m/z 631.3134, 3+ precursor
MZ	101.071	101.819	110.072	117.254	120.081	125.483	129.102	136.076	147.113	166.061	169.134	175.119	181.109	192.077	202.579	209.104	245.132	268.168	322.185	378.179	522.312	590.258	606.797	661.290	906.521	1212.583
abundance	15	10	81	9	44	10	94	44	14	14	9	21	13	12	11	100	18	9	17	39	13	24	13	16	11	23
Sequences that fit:
1. AHLMVQPLGFHAPDC[+71.0371]GK 40%
Neutral mass: 1890.918 Da
Explained peaks:
101.071 → immonium Q
110.072 → immonium H
120.081 → immonium F
129.102 → y1-18
147.113 → y1
181.109 → a2
209.104 → b2
245.132 → internal LM
322.185 → b3
378.179 → y3
590.258 → y5
606.797 → y11^2
661.290 → y6
1212.583 → y11

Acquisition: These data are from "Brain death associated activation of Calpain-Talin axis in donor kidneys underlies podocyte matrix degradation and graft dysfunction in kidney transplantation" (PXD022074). Sample: Homo sapiens. Sample details: run type: fraction series; material: kidney cortex biopsy, pooled; fraction: gel slice 16. The protease used was trypsin. Mass spectrometer used: Q Exactive HF.